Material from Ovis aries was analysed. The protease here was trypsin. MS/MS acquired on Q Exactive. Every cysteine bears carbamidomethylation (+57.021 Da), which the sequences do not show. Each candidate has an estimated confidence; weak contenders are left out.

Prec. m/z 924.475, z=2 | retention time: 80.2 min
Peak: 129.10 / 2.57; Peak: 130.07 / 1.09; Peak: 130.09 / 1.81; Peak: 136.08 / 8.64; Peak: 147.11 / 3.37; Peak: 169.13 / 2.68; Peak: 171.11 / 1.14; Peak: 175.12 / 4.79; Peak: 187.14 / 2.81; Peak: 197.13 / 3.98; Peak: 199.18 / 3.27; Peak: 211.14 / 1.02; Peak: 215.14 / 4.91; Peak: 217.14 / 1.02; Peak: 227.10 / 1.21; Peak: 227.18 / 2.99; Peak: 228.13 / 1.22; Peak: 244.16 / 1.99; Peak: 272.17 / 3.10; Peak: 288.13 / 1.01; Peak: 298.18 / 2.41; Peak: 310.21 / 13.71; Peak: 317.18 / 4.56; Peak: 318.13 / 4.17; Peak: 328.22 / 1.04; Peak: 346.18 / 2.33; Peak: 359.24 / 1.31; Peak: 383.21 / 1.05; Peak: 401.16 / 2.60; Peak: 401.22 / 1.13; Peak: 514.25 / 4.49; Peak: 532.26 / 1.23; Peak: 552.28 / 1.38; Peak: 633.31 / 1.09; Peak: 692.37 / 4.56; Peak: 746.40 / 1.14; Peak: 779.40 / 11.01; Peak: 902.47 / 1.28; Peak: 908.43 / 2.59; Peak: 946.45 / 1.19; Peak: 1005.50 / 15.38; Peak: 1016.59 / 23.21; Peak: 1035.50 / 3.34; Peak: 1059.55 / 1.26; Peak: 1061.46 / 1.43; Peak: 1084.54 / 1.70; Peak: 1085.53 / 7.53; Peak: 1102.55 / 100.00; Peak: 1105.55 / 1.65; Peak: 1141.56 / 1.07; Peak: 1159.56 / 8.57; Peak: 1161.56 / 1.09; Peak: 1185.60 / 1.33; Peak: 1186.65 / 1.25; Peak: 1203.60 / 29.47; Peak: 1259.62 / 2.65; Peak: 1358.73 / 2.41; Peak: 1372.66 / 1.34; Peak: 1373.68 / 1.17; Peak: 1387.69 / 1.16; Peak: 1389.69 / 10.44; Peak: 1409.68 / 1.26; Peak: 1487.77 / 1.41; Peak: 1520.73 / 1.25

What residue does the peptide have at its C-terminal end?
R, arginine.

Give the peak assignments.
136.08 is imm Y | 175.12 is y1 | 187.14 is a2 | 197.13 is b2-H2O | 215.14 is b2 | 227.10 is internal PE | 288.13 is internal WT | 298.18 is internal PVT | 310.21 is b3-H2O | 318.13 is internal MW | 328.22 is b3 | 346.18 is internal TIM | 532.26 is internal TIMW | 692.37 is y6 | 746.40 is b6 | 779.40 is y7 | 908.43 is y8 | 1005.50 is y9 | 1084.54 is y10-H2O | 1085.53 is y10-NH3 | 1102.55 is y10 | 1185.60 is y11-H2O | 1203.60 is y11 | 1372.66 is y12-NH3 | 1389.69 is y12 | 1520.73 is y13

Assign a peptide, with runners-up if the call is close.
ITIMWTPPESPVTGYR
Est. probability: 99%

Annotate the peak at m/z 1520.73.
The ion y13 gives the peak at m/z 1520.73; it corresponds to the last 13 residues (MWTPPESPVTGYR), charge 1+.

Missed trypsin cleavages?
None were missed.